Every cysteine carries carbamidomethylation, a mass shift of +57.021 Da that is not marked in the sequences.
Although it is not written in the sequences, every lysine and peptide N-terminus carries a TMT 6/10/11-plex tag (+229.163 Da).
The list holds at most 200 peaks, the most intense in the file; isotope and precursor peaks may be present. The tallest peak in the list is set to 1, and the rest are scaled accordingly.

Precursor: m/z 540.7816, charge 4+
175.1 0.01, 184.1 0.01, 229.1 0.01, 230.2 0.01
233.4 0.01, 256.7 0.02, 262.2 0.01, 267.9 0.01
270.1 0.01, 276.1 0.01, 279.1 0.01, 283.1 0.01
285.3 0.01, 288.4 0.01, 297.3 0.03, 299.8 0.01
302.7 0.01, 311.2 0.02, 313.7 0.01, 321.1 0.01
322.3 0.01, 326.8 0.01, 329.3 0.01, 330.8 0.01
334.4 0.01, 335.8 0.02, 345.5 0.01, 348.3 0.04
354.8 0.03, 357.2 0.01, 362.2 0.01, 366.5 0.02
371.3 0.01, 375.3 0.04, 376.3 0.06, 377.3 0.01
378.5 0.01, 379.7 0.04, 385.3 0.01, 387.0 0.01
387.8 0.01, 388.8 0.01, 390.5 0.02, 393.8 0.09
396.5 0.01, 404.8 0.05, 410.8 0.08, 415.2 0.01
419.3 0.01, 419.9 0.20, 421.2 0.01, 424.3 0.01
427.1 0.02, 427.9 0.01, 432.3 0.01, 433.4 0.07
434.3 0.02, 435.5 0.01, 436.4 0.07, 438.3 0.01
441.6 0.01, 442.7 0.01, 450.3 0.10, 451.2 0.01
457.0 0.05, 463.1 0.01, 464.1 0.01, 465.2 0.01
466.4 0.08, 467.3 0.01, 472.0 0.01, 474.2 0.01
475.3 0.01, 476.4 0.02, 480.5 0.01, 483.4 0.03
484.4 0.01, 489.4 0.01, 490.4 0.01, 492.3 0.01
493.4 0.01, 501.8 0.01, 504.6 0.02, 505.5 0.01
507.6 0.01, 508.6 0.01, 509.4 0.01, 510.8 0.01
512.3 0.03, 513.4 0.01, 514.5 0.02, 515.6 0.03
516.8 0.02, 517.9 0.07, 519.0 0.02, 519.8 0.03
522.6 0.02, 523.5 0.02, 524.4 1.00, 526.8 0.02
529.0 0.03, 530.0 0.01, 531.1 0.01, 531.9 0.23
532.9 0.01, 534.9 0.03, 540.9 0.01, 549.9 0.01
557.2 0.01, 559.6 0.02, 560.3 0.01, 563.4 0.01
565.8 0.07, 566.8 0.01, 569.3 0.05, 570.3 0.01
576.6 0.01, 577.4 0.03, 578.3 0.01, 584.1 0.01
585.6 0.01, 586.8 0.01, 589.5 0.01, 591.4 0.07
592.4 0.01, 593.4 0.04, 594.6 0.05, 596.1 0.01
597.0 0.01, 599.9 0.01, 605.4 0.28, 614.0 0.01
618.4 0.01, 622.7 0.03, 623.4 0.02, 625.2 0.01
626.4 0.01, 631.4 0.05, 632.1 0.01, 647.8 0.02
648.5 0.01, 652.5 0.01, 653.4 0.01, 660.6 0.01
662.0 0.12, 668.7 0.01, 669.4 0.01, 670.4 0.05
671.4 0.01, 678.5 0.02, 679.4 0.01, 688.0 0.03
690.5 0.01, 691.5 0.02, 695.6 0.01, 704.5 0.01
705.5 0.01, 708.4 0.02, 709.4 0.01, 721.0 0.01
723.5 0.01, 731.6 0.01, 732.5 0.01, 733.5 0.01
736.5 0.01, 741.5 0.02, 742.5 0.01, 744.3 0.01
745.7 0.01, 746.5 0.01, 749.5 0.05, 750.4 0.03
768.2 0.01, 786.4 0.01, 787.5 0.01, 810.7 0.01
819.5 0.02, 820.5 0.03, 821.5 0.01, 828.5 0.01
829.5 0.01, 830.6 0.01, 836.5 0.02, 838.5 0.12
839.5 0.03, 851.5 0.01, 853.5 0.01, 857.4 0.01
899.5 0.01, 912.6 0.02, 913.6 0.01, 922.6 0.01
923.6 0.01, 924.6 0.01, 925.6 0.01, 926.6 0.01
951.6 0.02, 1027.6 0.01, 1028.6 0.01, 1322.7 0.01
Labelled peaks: [(375.3, "y3"), (512.3, "y4"), (569.3, "y5"), (670.4, "y6"), (741.5, "y7"), (838.5, "y8"), (419.9, "y8++"), (476.4, "y9++"), (631.4, "y11++"), (688.0, "y12++"), (466.4, "b2"), (393.8, "b4++"), (450.3, "b5++"), (531.9, "b6++"), (605.4, "b7++"), (662.0, "b8++"), (820.5, "y8-H2O"), (410.8, "y8-H2O++"), (467.3, "b2 isotope"), (513.4, "y4 isotope"), (570.3, "y5 isotope"), (671.4, "y6 isotope"), (742.5, "y7 isotope"), (821.5, "y8-H2O isotope"), (839.5, "y8 isotope")]
Putative peptide: VHCCLYFIPATGHSLR
P(correct): 99%
PTMs: only the fixed ones | Elemental formula: C94[13C]4H151N26[15N]O24S2 | Theoretical neutral mass: 2159.0971 Da | Precursor mass error: +0.1 ppm | Species: Homo sapiens | Measured neutral mass: 2159.097 Da | Residues whose order the peaks leave open: V1-H2, S14-R16

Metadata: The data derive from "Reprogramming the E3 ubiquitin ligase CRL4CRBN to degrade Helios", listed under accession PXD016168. The sample analysed here came from Homo sapiens. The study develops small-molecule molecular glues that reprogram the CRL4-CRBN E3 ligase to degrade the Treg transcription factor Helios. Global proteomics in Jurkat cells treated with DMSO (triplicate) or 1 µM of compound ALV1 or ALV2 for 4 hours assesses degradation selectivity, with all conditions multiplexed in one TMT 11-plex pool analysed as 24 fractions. Conditions of this sample: run type: fraction series; strain: Jurkat; material: cells; health: T-cell acute lymphoblastic leukemia cell line; time: 4 hours; tmt channels: vehicle (DMSO) x3, ALV1 1 µM, ALV2 1 µM; fraction: 11. The peptides come from proteins digested with trypsin. Mass spectrometer Orbitrap Fusion Lumos, fragmentation CID. Low-resolution MS/MS; allow 0.5 m/z on fragment masses.